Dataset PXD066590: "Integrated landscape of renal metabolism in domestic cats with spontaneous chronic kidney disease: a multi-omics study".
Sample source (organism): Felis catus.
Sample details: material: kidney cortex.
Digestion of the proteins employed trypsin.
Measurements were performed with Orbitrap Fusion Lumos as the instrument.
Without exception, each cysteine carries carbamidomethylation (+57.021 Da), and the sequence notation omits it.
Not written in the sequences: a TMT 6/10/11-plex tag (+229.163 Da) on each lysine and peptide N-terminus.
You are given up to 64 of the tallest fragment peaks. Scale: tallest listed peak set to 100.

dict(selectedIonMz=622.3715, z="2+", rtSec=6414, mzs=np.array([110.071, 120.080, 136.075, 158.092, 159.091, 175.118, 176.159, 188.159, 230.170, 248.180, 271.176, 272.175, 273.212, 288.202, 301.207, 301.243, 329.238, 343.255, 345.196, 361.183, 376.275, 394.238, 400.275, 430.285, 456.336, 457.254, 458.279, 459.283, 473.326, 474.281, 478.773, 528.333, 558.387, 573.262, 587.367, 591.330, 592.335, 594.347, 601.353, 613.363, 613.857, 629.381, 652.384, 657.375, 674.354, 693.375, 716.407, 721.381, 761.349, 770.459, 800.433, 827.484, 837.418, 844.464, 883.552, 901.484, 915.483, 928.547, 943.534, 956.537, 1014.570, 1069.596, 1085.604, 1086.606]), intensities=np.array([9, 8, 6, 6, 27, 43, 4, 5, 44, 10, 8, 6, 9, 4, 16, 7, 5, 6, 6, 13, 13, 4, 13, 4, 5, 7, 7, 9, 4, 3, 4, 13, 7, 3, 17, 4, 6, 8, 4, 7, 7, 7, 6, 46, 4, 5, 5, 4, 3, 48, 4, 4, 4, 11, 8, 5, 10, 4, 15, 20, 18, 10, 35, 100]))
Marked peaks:
158.092 → y1-NH3
159.091 → imm. W
175.118 → y1
230.170 → cleaved tag
271.176 → y2-NH3
273.212 → a1
288.202 → y2
301.207 → b1
400.275 → b2
457.254 → y3-NH3
474.281 → y3
528.333 → b3
587.367 → y4
613.363 → prec-H2O++
613.857 → prec-NH3++
629.381 → a4
657.375 → b4
716.407 → y5
770.459 → b5
844.464 → y6
928.547 → a6
943.534 → y7
956.537 → b6
Leading candidate: AVQELWLR (very strong)
Mass error: -0.2 ppm | Protein: Enoyl-CoA delta isomerase 1 (ECI1, A0ABI7WFY7) | Precursor neutral mass: 1242.728 Da